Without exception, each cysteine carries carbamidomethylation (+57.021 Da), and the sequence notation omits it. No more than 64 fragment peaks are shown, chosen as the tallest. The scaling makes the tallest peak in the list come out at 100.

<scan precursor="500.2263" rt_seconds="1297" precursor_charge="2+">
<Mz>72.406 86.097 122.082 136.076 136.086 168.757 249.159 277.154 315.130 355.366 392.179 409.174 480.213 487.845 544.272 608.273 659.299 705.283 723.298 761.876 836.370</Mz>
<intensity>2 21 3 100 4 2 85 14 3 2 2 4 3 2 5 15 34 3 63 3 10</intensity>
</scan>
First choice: YLDGAAM[Oxidation]DK, probability 99%
Bond coverage: 5 of 8 | Protein: Allophycocyanin beta chain (apcB, Q01952) | Position in protein: 18-26 | Precursor neutral mass: 998.438 Da | Order taken from the database: G4-A5, M7-K9
What each peak is: 86.097 -> imm. L/I, 136.076 -> imm. Y, 249.159 -> a(2), 277.154 -> b(2), 315.130 -> int(DGAA), 392.179 -> b(3), 409.174 -> y(3), 480.213 -> y(4), 544.272 -> y(6)-CH4SO, 608.273 -> y(6), 659.299 -> y(7)-CH4SO, 705.283 -> y(7)-H2O, 723.298 -> y(7), 836.370 -> y(8)

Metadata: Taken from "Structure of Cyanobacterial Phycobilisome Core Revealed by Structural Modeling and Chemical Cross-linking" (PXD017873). The sample was obtained from Synechocystis sp. PCC 6803 substr. GT-S. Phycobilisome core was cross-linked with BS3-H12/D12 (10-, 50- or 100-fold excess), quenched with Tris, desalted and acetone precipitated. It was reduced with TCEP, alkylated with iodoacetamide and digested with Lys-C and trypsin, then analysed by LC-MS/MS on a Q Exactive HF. Sample conditions: treatment: BS3 chemical cross-linking. The proteins underwent trypsin digestion. The measurements were made on Q Exactive HF.